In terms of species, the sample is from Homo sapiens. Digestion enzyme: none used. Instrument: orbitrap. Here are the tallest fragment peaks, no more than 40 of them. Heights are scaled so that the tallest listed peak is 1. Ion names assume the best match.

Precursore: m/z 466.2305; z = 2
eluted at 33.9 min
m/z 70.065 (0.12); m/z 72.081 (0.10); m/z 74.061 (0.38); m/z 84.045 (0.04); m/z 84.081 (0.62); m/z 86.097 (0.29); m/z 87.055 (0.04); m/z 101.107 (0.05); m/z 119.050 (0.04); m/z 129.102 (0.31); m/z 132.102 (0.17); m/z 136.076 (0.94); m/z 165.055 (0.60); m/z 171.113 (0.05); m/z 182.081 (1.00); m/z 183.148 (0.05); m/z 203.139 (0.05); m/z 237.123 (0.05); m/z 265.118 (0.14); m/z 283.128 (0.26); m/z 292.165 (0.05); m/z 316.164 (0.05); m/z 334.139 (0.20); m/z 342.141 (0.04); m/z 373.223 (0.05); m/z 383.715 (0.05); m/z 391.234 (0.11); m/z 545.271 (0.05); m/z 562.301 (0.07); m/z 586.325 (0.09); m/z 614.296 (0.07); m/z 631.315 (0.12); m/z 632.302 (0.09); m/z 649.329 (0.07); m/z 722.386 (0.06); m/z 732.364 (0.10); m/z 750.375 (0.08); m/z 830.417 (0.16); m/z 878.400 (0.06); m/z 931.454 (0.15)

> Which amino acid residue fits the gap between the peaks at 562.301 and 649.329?
The two peaks differ by 87.028; this matches serine (S), residue mass 87.032.

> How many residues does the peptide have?
It has 8 residues.

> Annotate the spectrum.
182.081 y1 +Y, 283.128 y2 +T, 292.165 b2 +KY, 391.234 b3 +V, 562.301 b5 +NG, 649.329 b6 +S, 750.375 b7 +T, 265.118 y2-H2O, 373.223 b3-H2O, 545.271 b5-NH3, 631.315 b6-H2O, 632.302 b6-NH3, 316.164 b6-H2O++, 732.364 b7-H2O, 101.107 a1, 722.386 a7, 931.454 parent, 72.081 immonium V, 74.061 immonium T, 84.081 immonium K-NH3, 87.055 immonium N, 136.076 immonium Y

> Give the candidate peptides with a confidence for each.
KYVNGSTY
Chance of being right: 0.99
Also possible: -

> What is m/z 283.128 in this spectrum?
The ion observed at m/z 283.128 is y2. It represents the last 2 residues (TY), charge 1+.

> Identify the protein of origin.
Pre-mRNA-processing-splicing factor 8 (PRPF8, Q6P2Q9), residues 218 to 225.